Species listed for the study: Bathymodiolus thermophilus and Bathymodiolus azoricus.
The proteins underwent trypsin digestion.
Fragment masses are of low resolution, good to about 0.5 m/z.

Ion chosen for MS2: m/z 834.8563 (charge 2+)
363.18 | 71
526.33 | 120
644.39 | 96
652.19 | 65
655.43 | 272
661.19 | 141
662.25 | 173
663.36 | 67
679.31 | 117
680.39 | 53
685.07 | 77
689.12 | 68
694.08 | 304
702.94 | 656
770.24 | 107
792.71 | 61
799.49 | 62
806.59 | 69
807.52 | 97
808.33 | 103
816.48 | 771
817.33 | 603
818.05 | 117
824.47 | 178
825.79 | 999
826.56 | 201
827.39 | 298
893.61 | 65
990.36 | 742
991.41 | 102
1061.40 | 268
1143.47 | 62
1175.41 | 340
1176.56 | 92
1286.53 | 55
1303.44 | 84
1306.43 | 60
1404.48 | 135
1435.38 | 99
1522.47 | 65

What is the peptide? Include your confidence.
- TYTQNAYGDEYESK, probability 99%

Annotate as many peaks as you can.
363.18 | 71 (y3)
526.33 | 120 (y4)
644.39 | 96 (?)
652.19 | 65 (y11++)
655.43 | 272 (y5)
661.19 | 141 (b6-H2O)
662.25 | 173 (b6-NH3)
663.36 | 67 (b6-NH3 13C)
679.31 | 117 (b6)
680.39 | 53 (b6 13C)
685.07 | 77 (?)
689.12 | 68 (?)
694.08 | 304 (?)
702.94 | 656 (y12++)
770.24 | 107 (y6)
792.71 | 61 (?)
799.49 | 62 (?)
806.59 | 69 (?)
807.52 | 97 (?)
808.33 | 103 (?)
816.48 | 771 (?)
817.33 | 603 (?)
818.05 | 117 (?)
824.47 | 178 (b7-H2O)
825.79 | 999 (precursor-H2O++)
826.56 | 201 (?)
827.39 | 298 (y7)
893.61 | 65 (?)
990.36 | 742 (y8)
991.41 | 102 (y8 13C)
1061.40 | 268 (y9)
1143.47 | 62 (b10)
1175.41 | 340 (y10)
1176.56 | 92 (y10 13C)
1286.53 | 55 (y11-NH3)
1303.44 | 84 (y11)
1306.43 | 60 (b11)
1404.48 | 135 (y12)
1435.38 | 99 (b12)
1522.47 | 65 (b13)

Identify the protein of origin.
AprA (aprA, A8JZM3, Bathymodiolus thermophilus), residues 274 to 287 (other genes whose proteins hold it: 1).

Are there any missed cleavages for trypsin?
No site was missed.